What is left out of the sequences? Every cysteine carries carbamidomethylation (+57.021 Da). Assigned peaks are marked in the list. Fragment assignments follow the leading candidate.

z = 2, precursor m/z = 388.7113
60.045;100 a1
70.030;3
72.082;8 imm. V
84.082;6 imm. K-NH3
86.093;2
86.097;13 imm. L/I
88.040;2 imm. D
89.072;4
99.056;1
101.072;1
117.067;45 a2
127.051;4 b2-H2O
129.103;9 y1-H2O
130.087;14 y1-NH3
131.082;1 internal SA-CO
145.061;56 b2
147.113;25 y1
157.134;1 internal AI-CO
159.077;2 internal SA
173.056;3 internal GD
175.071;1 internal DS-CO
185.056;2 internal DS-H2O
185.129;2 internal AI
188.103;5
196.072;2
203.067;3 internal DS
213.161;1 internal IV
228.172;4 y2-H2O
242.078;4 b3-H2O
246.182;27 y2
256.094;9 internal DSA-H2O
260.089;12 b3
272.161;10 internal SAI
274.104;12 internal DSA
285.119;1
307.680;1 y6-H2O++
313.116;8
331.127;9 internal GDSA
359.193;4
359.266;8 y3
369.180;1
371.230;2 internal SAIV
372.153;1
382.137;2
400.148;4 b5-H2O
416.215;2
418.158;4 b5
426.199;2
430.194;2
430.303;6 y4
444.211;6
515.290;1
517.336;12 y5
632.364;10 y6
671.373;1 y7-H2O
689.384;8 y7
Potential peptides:
- SGDSAIVK 0.99
Modifications: none
Error: +0.6 ppm
Stretches of unproven order: none

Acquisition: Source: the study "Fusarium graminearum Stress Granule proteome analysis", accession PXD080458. Biological source: Fusarium graminearum. Sample conditions: extract: stress granule-enriched fraction. enzyme=trypsin. Tandem mass spectra were obtained on Q Exactive.